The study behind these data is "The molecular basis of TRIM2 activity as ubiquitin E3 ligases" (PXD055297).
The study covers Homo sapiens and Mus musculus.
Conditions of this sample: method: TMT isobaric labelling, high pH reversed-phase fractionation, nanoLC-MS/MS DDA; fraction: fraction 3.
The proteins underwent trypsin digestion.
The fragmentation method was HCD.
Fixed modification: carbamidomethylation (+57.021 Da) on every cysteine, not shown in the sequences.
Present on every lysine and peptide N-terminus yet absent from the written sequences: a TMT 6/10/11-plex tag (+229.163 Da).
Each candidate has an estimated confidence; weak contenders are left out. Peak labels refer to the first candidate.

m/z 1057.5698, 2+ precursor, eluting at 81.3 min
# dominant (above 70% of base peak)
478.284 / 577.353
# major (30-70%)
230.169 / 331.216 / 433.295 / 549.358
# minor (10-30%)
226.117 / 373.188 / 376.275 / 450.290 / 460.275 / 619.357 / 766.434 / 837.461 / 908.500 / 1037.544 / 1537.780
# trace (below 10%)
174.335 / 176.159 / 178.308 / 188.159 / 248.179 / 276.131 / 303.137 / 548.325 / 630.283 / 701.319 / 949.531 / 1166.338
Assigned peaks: [(376.28, "y1"), (433.30, "y2"), (548.33, "y3"), (619.36, "y4"), (766.43, "y5"), (837.46, "y6"), (908.50, "y7"), (1037.54, "y8"), (1537.78, "y12"), (331.22, "b1"), (478.28, "b2"), (577.35, "b3"), (949.53, "b6"), (460.28, "b2-H2O"), (450.29, "a2"), (549.36, "a3"), (226.12, "internal PQ"), (276.13, "internal QF"), (373.19, "internal PQF"), (630.28, "internal PQFQE"), (701.32, "internal PQFQEA"), (230.17, "whole tag")]
Shortlist:
1) TFVPQFQEAAFAN[+0.9840]GK 99%
Modified residues: deamidation on N13
Chemical formula: C93[13C]8H150N20[15N]2O27
Calculated mass: 2113.1250 Da
Explained intensity: 93%
Observed mass: 2113.125 Da
Order not shown by the fragments: P4-F6